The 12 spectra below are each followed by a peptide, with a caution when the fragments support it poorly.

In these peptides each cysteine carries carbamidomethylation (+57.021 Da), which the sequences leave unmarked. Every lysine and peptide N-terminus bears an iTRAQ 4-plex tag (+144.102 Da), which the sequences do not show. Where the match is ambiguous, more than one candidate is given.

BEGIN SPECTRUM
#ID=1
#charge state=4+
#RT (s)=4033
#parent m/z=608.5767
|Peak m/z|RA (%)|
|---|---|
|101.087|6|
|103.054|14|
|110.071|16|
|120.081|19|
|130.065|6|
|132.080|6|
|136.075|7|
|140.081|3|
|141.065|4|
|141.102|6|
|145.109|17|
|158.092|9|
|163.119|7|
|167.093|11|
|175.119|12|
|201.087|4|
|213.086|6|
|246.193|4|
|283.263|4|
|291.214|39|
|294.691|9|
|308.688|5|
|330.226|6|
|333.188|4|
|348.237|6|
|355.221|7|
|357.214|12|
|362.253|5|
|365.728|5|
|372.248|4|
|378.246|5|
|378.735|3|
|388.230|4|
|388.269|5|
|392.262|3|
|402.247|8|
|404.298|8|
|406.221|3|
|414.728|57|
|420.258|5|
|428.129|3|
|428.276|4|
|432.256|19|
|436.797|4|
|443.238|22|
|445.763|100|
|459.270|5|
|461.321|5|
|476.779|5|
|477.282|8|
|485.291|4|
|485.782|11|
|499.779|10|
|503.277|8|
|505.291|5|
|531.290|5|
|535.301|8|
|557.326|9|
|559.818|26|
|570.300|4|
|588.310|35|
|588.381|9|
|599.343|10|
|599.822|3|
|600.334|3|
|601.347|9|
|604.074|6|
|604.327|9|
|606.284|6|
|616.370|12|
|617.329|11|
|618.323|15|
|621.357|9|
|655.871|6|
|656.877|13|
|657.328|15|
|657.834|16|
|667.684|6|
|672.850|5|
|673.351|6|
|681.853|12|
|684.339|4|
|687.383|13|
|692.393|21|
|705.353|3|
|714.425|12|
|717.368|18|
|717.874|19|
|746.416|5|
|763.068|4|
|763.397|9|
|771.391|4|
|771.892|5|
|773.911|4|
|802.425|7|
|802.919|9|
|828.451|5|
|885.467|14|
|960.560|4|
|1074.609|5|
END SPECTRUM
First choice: ARPFPDGLAEDIDKGEVSAR
Match confidence: 0.99
Lower-ranked matches: none close
Chemical formula: C100[13C]6H171N29[15N]2O34; From protein: Elongation factor 2 (EEF2, P13639); Order taken from the database: A1-R2, P3-F4, G15-E16, S18-A19
Fragment assignments: immonium F 120.081, tag ion 145.109, y1-NH3 158.092, y1 175.119, internal AE 201.087, internal PD 213.086, b4++ 308.688, internal KG 330.226, y3 333.188, b2-NH3 355.221, b5++ 357.214, b2 372.248, internal DK 388.230, b6++ 414.728, y4 432.256, b7++ 443.238, y7++ 445.763, internal KGE 459.270, b8++ 499.779, y8++ 503.277, b9++ 535.301, y9++ 559.818, b4-NH3 599.343, b10++ 599.822, parent-H2O++++ 604.074, parent-NH3++++ 604.327, b4 616.370, y10++ 617.329, y6 618.323, b11++ 657.328, b11++ iso1 657.834, y11-H2O++ 672.850, y11-H2O++ iso1 673.351, y11++ 681.853, b12-NH3++ 705.353, y12++ 717.368, y12++ iso1 717.874, b13++ 771.391, b13++ iso1 771.892, y13++ 773.911, y14++ 802.425, y14++ iso1 802.919, b6 828.451, b7 885.467

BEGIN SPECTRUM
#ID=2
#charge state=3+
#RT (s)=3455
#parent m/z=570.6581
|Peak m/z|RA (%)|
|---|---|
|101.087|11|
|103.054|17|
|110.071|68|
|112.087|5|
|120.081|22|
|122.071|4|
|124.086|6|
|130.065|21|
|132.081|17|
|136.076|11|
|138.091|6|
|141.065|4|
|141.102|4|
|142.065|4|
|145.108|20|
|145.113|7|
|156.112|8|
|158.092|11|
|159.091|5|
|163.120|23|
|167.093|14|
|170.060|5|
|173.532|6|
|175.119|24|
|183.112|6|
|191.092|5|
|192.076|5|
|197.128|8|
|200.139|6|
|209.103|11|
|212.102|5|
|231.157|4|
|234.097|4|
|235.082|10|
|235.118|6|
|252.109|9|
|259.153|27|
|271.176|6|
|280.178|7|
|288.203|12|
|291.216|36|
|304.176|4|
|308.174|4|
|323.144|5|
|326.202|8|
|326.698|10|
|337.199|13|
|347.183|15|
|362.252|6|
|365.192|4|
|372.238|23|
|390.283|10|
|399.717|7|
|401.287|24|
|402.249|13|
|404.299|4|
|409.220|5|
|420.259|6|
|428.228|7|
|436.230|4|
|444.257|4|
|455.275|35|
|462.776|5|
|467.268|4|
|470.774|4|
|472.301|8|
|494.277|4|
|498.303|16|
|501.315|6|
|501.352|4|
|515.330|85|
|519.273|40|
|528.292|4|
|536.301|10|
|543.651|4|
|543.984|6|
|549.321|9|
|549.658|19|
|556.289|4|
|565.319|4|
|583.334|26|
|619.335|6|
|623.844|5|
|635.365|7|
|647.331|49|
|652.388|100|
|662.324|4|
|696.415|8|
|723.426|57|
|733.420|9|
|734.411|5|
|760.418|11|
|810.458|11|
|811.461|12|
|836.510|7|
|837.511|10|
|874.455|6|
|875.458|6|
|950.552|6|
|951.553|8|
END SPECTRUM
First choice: NLM[Oxidation]QLNLAHNILR
Match confidence: 0.99
Lower-ranked matches: none close
Chemical formula: C71[13C]3H128N23[15N]O20S; From protein: Prolargin (PRELP, P51888); Order taken from the database: none
Fragment assignments: immonium H 110.071, immonium R-NH3 112.087, tag ion 145.108, y1-NH3 158.092, y1 175.119, internal AH 209.103, a1 231.157, internal HN 252.109, b1 259.153, y2-NH3 271.176, y2 288.203, internal AHN 323.144, y5++ 326.698, internal HNI 365.192, b2 372.238, y3 401.287, internal NLAH 436.230, b3-CH4SO 455.275, y8-NH3++ 467.268, y4-NH3 498.303, y4 515.330, b3 519.273, b4-CH4SO 583.334, a4 619.335, y5-NH3 635.365, b4 647.331, y5 652.388, b5-CH4SO 696.415, y6 723.426, b5 760.418, b6-CH4SO 810.458, y7 836.510, b6 874.455, y8 950.552

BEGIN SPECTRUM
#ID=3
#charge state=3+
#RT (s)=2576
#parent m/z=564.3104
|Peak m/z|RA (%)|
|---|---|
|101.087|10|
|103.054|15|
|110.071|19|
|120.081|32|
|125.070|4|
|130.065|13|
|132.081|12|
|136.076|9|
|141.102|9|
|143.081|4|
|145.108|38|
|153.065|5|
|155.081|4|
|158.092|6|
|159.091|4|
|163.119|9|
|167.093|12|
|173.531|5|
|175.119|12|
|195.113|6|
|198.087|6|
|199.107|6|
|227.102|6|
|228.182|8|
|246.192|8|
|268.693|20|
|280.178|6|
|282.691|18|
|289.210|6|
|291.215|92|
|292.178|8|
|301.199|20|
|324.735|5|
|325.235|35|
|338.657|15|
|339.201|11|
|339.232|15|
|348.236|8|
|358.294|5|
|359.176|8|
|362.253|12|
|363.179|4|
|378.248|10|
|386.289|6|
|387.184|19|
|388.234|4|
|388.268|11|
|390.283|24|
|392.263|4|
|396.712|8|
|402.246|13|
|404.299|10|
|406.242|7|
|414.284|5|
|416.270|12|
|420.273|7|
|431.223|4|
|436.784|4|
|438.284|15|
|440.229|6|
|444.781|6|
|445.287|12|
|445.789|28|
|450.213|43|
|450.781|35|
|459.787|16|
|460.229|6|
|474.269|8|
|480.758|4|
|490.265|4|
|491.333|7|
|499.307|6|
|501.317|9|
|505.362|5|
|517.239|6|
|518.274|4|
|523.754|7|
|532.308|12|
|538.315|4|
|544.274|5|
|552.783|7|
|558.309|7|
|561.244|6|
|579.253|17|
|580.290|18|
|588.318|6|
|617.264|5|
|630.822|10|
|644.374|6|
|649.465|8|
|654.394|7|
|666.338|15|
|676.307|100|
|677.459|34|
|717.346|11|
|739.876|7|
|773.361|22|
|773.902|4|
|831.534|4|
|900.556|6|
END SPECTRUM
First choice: FKIPGSPPESMGR
Match confidence: 0.99
Lower-ranked matches: none close
Chemical formula: C70[13C]6H123N19[15N]2O20S; From protein: Rab GDP dissociation inhibitor beta (GDI2, P50395); Order taken from the database: P4-G5, M11-G12
Fragment assignments: immonium F 120.081, tag ion 145.108, y1-NH3 158.092, y1 175.119, b2++ 282.691, b1 292.178, y6++ 338.657, b3++ 339.232, y3 363.179, y7++ 387.184, b5++ 416.270, y4 450.213, b6-H2O++ 450.781, b6++ 459.787, b7-H2O++ 499.307, parent-H2O+++ 558.309, y5-H2O 561.244, y5 579.253, a3 649.465, y6 676.307, b3 677.459, y7 773.361, b5 831.534, b6-H2O 900.556

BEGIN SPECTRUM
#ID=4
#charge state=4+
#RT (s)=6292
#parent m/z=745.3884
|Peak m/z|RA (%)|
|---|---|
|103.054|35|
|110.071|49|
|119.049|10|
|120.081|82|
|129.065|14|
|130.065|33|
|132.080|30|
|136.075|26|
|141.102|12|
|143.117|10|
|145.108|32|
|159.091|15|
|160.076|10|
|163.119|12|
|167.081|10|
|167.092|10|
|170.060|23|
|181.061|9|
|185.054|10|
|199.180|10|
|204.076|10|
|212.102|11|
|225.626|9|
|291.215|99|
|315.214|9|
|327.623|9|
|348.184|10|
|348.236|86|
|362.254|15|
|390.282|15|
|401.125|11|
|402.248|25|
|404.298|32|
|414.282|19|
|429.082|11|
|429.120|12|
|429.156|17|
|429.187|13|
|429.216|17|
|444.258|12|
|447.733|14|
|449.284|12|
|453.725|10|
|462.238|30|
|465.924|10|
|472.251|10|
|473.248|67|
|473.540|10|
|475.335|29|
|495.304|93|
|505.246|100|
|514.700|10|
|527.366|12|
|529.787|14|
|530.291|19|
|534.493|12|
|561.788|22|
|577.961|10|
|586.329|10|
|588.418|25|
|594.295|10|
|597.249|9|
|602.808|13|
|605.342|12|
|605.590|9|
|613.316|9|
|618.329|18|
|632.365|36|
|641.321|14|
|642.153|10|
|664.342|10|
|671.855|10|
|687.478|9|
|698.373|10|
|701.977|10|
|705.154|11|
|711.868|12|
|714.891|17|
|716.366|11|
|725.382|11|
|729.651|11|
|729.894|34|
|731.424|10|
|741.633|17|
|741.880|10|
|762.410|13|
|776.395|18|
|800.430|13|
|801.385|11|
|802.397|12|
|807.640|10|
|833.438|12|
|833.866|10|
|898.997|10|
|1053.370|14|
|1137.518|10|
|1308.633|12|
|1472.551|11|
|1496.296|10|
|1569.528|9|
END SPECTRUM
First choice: SM[Oxidation]GGKEDLIWELLNQAQEHFGK
Match confidence: 0.90
Lower-ranked matches: none close
Chemical formula: C124[13C]9H208N33[15N]3O39S; From protein: Serotransferrin (TF, P02787); Order taken from the database: S1-E6, W10-E11, L12-E18
Fragment assignments: immonium H 110.071, immonium F 120.081, tag ion 145.108, immonium W 159.091, y1 291.215, y2 348.236, internal IWE 429.216, b6++ 447.733, y3 495.304, b7++ 505.246, b8++ 561.788, b9++ 618.329, y4 632.365, y11++ 714.891

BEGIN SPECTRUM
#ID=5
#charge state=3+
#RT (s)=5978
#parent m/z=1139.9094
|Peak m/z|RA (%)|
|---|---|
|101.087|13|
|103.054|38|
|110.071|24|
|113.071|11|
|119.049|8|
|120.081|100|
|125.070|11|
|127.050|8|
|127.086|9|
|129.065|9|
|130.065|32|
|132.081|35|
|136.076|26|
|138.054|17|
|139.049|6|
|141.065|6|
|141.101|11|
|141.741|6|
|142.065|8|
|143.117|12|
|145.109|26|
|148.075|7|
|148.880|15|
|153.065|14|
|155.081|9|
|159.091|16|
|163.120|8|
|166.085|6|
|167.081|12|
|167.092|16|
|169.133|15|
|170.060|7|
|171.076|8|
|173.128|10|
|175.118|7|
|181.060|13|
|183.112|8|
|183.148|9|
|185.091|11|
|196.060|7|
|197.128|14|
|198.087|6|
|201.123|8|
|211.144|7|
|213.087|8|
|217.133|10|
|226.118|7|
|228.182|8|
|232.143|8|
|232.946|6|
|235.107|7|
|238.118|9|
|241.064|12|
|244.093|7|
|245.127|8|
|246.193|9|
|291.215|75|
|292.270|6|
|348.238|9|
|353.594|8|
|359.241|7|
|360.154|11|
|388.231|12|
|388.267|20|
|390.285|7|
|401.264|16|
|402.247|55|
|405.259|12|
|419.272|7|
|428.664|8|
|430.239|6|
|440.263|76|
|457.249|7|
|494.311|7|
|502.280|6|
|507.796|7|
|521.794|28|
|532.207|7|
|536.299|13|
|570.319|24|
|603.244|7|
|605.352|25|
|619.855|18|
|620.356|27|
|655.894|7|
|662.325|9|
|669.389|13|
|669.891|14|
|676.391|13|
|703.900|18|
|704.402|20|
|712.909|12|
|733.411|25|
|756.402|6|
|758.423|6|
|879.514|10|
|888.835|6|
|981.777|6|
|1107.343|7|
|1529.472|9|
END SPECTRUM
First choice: SFIKDYPVVSIEDPFDQDDWGAWQK
Match confidence: 0.99
Lower-ranked matches: none close
Chemical formula: C151[13C]9H229N34[15N]3O46; From protein: Alpha-enolase (ENO1, P06733); Order taken from the database: F2-D5, I11-W20
Fragment assignments: immonium F 120.081, immonium Y 136.076, tag ion 145.109, immonium W 159.091, b1 232.143, y1 291.215, internal DPF 360.154, y2-H2O 401.264, y2-NH3 402.247, y2 419.272, b5++ 440.263, b6++ 521.794, b7++ 570.319, internal PFDQD 603.244, y3 605.352, b8++ 619.855, b8++ iso1 620.356, b9++ 669.389, b9++ iso1 669.891, y4 676.391, b10-H2O++ 703.900, b10-H2O++ iso1 704.402, b10++ 712.909, y5 733.411, b5 879.514

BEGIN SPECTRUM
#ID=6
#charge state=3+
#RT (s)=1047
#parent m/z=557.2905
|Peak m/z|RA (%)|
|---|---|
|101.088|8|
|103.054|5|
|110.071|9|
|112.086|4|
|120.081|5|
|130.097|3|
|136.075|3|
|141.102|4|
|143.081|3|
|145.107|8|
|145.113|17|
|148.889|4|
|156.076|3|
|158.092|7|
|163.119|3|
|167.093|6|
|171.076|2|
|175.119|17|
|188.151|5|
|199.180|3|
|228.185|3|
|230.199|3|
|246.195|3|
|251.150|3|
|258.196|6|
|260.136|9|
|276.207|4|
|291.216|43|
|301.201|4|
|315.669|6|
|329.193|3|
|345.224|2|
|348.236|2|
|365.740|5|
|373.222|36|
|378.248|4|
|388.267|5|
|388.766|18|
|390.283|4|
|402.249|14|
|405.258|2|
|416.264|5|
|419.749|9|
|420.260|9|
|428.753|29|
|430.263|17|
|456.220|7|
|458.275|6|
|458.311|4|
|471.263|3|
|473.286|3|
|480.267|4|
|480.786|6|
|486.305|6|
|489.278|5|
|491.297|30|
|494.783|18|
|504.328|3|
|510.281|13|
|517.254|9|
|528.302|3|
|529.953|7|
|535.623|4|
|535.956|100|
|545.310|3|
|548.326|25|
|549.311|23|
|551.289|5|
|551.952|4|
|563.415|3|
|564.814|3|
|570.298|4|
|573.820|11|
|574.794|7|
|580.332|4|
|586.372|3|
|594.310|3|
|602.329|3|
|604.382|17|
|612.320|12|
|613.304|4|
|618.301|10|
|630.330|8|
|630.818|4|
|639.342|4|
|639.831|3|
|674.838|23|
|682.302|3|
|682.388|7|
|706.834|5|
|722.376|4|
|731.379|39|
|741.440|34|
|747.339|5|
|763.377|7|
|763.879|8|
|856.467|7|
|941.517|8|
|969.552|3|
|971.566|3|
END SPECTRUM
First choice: LAEKEETGMAM[Oxidation]R
Match confidence: 0.50
Lower-ranked matches: LAEKEETGM[Oxidation]AMR [0.40]
From protein: Protein-glutamine gamma-glutamyltransferase 2 (TGM2, P21980)
Fragment assignments (top candidate): immonium R-NH3 112.086, y1-NH3 158.092, y1 175.119, a1 230.199, b1 258.196, y3-CH4SO 329.193, b4++ 365.740, b5++ 430.263, b3 458.275, b6++ 494.783, y5-CH4SO 517.254, parent-CH4SO+++ 535.956, b7++ 545.310, parent-H2O+++ 551.289, b8-H2O++ 564.814, b8++ 573.820, y6-CH4SO 618.301, b9-H2O++ 630.330, b9-NH3++ 630.818, b9++ 639.342, y11-CH4SO++ 674.838, y6 682.302, y11++ 706.834

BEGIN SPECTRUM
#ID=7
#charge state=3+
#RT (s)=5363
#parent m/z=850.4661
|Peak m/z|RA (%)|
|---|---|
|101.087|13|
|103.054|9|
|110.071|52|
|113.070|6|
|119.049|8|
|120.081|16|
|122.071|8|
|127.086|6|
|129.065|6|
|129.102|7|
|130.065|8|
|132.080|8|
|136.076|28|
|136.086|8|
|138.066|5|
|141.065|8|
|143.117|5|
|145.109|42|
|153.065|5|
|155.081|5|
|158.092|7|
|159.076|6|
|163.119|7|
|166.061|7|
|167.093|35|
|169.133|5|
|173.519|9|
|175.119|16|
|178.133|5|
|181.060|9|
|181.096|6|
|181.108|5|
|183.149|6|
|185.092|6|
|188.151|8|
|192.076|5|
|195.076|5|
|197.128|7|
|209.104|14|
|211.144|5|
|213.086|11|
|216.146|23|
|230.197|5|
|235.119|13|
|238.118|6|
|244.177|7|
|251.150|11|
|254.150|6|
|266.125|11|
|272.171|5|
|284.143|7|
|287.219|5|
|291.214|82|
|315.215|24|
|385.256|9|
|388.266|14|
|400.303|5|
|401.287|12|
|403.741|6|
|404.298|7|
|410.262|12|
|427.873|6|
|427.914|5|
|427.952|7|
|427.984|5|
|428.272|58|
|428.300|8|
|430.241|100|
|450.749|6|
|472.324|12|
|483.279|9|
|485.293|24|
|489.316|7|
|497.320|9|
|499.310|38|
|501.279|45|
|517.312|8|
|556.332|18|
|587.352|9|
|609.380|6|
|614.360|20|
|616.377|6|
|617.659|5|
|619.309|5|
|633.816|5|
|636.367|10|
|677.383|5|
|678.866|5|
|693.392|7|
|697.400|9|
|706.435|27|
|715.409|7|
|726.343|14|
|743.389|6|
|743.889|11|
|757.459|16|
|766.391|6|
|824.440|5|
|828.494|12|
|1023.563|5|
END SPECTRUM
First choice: AVLSAEQLRDEEVHAGLGELLR
Match confidence: 0.99
Lower-ranked matches: none close
Chemical formula: C107[13C]3H185N32[15N]O36; From protein: Serpin H1 (SERPINH1, P50454); Order taken from the database: S4-E6, Q7-E11, G16-L17, G18-E19
Fragment assignments: immonium H 110.071, tag ion 145.109, y1-NH3 158.092, y1 175.119, a1 188.151, b1 216.146, a2 287.219, b2 315.215, a3 400.303, y3 401.287, b3 428.300, y9++ 483.279, b4-H2O 497.320, y5 587.352, b11++ 678.866, b6-H2O 697.400, b6 715.409, b12++ 743.389, y7 757.459, y8 828.494

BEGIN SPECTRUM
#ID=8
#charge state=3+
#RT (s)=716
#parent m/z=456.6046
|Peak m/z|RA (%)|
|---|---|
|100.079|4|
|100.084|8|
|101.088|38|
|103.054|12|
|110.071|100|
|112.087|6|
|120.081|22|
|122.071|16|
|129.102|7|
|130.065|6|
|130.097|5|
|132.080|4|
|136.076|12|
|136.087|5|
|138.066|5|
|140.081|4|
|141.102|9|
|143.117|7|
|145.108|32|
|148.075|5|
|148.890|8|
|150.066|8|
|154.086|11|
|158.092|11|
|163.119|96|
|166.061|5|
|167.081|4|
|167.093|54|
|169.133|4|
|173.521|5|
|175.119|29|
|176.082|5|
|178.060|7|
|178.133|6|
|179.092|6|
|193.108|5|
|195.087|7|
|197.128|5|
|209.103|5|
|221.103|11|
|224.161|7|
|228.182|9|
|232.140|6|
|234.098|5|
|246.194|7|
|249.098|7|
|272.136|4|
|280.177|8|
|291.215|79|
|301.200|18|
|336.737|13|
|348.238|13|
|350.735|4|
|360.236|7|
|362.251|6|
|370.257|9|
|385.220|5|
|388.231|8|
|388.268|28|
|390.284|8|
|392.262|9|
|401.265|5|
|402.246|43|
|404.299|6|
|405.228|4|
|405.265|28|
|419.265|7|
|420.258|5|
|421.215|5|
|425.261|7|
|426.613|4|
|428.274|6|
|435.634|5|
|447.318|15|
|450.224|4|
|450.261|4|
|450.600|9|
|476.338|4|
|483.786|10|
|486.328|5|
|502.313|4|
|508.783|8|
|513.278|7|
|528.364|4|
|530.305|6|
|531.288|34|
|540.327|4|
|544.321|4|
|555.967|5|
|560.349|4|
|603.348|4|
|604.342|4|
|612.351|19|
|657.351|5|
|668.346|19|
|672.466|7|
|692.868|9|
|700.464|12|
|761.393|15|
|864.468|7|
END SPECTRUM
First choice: SKPVHELNR
Match confidence: 0.99
Lower-ranked matches: none close
Chemical formula: C54[13C]6H102N18[15N]2O16; From protein: Matrix Gla protein (MGP, P08493); Order taken from the database: none
Fragment assignments: immonium H 110.071, immonium R-NH3 112.087, tag ion 145.108, y1-NH3 158.092, y1 175.119, b1 232.140, y2-NH3 272.136, b3++ 301.200, b4++ 350.735, y3-NH3 385.220, y3 402.246, b5++ 419.265, parent-H2O+++ 450.600, a2 476.338, b6++ 483.786, b2-H2O 486.328, y4-H2O 513.278, y4 531.288, b7++ 540.327, y5 668.346, a4 672.466, b4 700.464, y7 864.468

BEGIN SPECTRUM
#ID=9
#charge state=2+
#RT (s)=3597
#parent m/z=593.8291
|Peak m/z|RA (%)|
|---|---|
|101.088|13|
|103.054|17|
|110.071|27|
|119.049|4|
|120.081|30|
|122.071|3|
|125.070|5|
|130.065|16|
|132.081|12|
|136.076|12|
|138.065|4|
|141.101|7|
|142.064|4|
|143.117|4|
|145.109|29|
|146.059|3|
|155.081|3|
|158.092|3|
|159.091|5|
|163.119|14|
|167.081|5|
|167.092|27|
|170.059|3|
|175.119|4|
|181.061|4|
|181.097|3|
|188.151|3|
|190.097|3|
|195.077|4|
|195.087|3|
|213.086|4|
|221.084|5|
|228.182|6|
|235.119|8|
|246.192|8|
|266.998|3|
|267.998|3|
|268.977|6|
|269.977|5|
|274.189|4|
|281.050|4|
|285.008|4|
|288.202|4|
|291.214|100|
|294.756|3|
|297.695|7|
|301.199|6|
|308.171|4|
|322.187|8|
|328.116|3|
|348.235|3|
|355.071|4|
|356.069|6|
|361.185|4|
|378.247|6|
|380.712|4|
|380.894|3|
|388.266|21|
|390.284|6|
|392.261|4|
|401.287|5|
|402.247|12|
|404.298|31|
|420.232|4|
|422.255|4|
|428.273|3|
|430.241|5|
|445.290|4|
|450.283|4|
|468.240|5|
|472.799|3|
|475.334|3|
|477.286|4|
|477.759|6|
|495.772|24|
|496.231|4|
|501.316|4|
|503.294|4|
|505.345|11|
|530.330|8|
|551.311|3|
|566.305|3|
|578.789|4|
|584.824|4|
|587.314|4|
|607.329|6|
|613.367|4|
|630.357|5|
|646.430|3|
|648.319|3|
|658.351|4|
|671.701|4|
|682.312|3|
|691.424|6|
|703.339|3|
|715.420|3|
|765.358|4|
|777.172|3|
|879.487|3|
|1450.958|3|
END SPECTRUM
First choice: YGMWTIK
Match confidence: 0.98
Lower-ranked matches: none close
Chemical formula: C51[13C]6H87N11[15N]2O12S; From protein: Complement C5 (C5, P01031); Order taken from the database: G2-M3
Fragment assignments: immonium Y 136.076, tag ion 145.109, immonium W 159.091, y1-NH3 274.189, y1 291.214, b1 308.171, y2 404.298, a3 468.240, b3 496.231, y3 505.345, parent-H2O++ 584.824, b4 682.312, y4 691.424, y6 879.487

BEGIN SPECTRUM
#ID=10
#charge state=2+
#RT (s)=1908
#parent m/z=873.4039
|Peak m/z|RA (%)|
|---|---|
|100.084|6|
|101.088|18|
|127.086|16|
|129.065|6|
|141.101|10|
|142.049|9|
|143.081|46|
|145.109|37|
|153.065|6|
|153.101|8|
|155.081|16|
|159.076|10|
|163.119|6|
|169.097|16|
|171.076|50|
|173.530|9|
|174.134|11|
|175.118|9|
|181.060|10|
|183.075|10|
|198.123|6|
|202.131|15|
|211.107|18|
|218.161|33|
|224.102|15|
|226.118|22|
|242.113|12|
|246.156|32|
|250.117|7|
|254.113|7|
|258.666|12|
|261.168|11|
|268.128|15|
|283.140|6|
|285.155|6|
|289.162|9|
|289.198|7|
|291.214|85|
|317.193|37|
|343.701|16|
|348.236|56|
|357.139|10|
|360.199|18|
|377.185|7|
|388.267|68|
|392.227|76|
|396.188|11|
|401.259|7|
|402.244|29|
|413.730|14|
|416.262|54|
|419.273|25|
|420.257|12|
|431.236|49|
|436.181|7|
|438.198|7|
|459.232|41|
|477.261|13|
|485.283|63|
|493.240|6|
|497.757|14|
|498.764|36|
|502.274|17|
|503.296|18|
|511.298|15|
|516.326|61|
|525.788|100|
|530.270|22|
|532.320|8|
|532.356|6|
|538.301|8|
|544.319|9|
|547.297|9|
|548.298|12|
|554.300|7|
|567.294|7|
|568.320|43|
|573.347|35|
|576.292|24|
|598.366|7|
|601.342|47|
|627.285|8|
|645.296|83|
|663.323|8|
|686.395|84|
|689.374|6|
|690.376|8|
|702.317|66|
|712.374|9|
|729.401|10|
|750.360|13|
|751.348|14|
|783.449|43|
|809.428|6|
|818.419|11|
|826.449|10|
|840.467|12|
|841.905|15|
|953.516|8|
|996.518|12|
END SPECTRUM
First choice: TAVCIENSCM[Oxidation]EK
Match confidence: 0.99
Lower-ranked matches: none close
Chemical formula: C64[13C]6H120N18[15N]2O25S3; From protein: Periostin (POSTN, Q15063); Order taken from the database: N7-C9
Fragment assignments: tag ion 145.109, a1 218.161, b1 246.156, a2 289.198, y1 291.214, b2 317.193, a3 388.267, y2-H2O 402.244, b3 416.262, y2 420.257, y3-CH4SO 503.296, a4 548.298, y3 567.294, b4 576.292, y4-CH4SO 663.323, b5 689.374, y5-CH4SO 750.360, b6 818.419

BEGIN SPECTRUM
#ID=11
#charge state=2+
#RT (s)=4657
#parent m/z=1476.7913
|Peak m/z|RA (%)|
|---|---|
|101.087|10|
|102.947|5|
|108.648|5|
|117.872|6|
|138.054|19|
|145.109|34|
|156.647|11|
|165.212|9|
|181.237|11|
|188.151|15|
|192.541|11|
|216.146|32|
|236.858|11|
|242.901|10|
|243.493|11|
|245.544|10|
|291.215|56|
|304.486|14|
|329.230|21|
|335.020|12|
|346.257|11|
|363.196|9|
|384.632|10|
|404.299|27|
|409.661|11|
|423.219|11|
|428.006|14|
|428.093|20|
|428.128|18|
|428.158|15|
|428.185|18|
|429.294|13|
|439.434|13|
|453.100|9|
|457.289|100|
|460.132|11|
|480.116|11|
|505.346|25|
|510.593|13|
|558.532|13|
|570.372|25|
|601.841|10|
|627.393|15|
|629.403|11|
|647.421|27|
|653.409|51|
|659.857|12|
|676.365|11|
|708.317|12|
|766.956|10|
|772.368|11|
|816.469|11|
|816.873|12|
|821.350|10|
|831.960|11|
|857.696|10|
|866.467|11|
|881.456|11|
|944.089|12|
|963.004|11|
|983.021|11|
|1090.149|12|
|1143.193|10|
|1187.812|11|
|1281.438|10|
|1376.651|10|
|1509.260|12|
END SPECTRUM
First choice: AIQLTYNPDESSKPNMIDAATLK
Match confidence: 0.90
Lower-ranked matches: none close
Chemical formula: C121[13C]9H214N31[15N]3O41S; From protein: Fibrinogen gamma chain (FGG, P02679); Order taken from the database: T5-D18
Fragment assignments: tag ion 145.109, a1 188.151, b1 216.146, y1 291.215, b2 329.230, y2 404.299, a3 429.294, b3 457.289, y3 505.346, b4 570.372, y5 647.421, b5-H2O 653.409, b6-H2O 816.469

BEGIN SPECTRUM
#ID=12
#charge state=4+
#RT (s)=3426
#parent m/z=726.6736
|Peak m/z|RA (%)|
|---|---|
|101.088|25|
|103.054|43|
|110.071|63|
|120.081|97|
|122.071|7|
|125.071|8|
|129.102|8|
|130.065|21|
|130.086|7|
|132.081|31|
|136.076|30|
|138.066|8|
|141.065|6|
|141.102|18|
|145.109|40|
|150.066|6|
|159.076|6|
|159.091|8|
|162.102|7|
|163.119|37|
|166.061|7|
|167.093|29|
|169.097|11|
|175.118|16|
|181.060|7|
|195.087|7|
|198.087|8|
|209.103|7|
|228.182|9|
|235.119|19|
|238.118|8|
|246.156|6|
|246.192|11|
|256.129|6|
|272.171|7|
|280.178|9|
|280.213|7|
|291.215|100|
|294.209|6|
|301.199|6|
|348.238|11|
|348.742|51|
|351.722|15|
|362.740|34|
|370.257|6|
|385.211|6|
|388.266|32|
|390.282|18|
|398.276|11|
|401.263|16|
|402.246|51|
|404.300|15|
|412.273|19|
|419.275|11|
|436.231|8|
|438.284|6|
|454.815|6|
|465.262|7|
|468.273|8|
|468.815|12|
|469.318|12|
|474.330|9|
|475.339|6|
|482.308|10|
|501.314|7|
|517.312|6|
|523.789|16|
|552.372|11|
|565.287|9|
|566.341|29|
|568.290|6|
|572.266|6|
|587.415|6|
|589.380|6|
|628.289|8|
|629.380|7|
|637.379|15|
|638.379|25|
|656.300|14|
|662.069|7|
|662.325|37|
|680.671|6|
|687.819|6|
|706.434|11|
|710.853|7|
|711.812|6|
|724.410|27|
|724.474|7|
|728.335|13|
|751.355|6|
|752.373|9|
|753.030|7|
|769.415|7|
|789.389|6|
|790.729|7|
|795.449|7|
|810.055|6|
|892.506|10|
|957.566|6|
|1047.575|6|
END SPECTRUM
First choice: GKLHVLLFKEEGEVPASAFQK
Match confidence: 0.99
Lower-ranked matches: none close
Chemical formula: C124[13C]12H219N31[15N]4O34; From protein: Caveolae-associated protein 3 (CAVIN3, Q969G5); Order taken from the database: G1-K2, L7-E13
Fragment assignments: immonium H 110.071, immonium F 120.081, tag ion 145.109, internal PAS-H2O 238.118, internal PAS 256.129, y1 291.215, b3++ 294.209, b4++ 362.740, y2-H2O 401.263, y2-NH3 402.246, b5++ 412.273, y2 419.275, b6++ 468.815, b6++ iso1 469.318, b2 474.330, y3 566.341, b3 587.415, y4 637.379, b13+++ 638.379, y5 724.410, b4 724.474, y6 795.449, y7 892.506

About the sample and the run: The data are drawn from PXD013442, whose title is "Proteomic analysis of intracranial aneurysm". Taxon: Homo sapiens. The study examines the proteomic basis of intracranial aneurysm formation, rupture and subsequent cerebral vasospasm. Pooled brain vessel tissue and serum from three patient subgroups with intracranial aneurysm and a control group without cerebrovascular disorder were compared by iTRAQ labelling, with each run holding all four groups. Digestion of the proteins employed trypsin. Acquisition: HCD on LTQ Orbitrap.